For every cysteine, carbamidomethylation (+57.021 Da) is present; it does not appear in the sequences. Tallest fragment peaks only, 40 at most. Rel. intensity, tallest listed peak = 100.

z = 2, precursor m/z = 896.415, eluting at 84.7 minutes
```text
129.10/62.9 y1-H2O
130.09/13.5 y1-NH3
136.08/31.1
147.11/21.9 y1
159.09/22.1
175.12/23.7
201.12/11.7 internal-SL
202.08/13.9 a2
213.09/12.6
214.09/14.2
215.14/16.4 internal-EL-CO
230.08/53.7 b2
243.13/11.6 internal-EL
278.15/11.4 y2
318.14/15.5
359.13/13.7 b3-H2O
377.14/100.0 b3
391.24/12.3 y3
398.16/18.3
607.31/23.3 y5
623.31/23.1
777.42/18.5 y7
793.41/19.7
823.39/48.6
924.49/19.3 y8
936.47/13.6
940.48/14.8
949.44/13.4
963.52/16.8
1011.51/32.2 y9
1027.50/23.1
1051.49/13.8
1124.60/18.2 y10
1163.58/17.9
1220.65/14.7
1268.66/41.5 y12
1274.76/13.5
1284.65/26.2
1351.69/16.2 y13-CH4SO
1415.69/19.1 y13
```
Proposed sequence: NDFM[Oxidation]GSLSFGISELMK
Estimated confidence: 0.99
PTMs: oxidation on M4
Formula: C78H122N18O26S2
Intensity explained: 57%
Cleavages seen: 11 of 15
From protein: Protein kinase C (100116629, A0A7M7LQG2)
Position in protein: 259-274
Protein's organism: Nasonia vitripennis
Residues whose order the peaks leave open: N1-D2, G5-S6, G10-I11, S12-E13

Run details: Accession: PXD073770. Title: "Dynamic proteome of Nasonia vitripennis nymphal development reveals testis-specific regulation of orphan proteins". Species: Nasonia vitripennis. The protease used was trypsin. The mass spectrometer was Q Exactive HF.